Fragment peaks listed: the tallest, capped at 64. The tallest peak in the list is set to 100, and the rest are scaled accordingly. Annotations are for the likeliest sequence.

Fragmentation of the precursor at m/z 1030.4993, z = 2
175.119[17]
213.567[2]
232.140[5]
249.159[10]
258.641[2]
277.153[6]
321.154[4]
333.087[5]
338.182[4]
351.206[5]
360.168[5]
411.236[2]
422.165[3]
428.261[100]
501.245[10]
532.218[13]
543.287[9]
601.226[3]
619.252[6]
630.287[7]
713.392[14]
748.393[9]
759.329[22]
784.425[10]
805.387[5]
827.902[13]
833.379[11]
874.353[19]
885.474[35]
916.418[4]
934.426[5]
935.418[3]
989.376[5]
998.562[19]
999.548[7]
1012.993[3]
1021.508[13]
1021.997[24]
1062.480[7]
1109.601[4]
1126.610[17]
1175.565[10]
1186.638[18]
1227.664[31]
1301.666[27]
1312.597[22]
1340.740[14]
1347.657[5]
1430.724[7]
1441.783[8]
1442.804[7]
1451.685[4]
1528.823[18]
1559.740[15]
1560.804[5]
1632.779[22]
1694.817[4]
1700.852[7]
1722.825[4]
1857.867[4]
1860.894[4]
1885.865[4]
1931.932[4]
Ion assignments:
175.119	y1
249.159	a2
277.153	b2
321.154	y2-NH3
338.182	y2
501.245	y3
630.287	y4
748.393	b6
759.329	y5
827.902	y13++
874.353	y6
934.426	b15-H2O++
989.376	y7
1021.508	p-H2O++
1021.997	p-NH3++
1186.638	b10
1301.666	b11
1312.597	y10
1430.724	b12
1451.685	y11-NH3
1559.740	b13
1694.817	a14
1722.825	b14
1885.865	b15
Proposed sequence: YLESVRPLLDDEEYYR
Reliability: 99%
Close rivals: none
Calculated monoisotopic mass: 2058.9898 Da
Explained intensity: 38%
Bonds covered: 10 of 15
Species: Homo sapiens
Stretches of unproven order: Y1-L2, S4-R6, P7-L9
Apparently also in the isolation window: KAC(+57.02)GDSTLTQITAGLDPVGR, 2+, precursor 1030.52. Ions: y2 232.140, b3 360.168, y4 428.261, b5 532.218, y5 543.287, y7 713.392, y8 784.425, b8 833.379, y9 885.474, y10 998.562, b10 1062.480, y11 1126.610, b11 1175.565, y12 1227.664, y13 1340.740, b13 1347.657, y15 1528.823, b16 1632.779, y18 1860.894, y19 1931.932

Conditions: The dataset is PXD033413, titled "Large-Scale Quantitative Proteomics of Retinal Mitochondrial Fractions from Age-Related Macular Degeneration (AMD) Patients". The sample was taken from Homo sapiens. Experimental condition: material: retinal pigment epithelium, organelle-enriched fraction; clinical group: early AMD (Minnesota Grading System stage 2). Digestion protease: trypsin. Measurements were performed with Orbitrap Fusion Lumos as the instrument.